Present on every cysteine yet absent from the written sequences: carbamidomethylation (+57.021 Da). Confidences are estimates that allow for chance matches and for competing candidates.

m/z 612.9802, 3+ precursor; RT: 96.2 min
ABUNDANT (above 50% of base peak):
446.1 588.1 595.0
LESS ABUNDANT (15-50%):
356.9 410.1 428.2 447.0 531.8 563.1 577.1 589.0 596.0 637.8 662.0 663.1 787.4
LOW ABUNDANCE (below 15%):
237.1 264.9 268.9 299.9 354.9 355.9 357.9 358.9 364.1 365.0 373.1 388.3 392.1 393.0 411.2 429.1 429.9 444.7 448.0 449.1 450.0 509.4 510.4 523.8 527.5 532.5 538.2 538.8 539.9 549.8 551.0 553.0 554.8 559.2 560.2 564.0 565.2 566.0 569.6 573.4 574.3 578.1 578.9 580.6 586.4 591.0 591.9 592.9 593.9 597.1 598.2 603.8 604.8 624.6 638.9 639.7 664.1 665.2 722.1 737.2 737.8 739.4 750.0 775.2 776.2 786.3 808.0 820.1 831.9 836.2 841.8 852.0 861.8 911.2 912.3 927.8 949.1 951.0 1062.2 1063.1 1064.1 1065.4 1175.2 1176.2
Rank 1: TYVPEMVELLVDCLR (90%)
Mods: only the fixed ones
Molecular formula: C81H133N19O25S2
Calculated mass: 1835.9161 Da
Precursor mass error: +1.4 ppm
Explained intensity: 25%
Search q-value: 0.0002
Precursor neutral mass: 1835.919 Da
Order taken from the database: T1-Y2, P4-E8, D12-L14
Fragment ions:
- b10++, 588.1
- b11++, 637.8
- y4+, 563.1
- y5+, 662.0
- b9++, 531.8
- y12++, 737.2
- y4+ M+1, 564.0
- y6+ or b13++, 775.2
- b14++, 831.9
- b3+, 364.1
- b8+, 949.1
- b2+, 264.9
- y7++, 444.7

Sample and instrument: The digesting enzyme was trypsin. How were the ions fragmented? By CID. Fragment masses are of low resolution, good to about 0.5 m/z.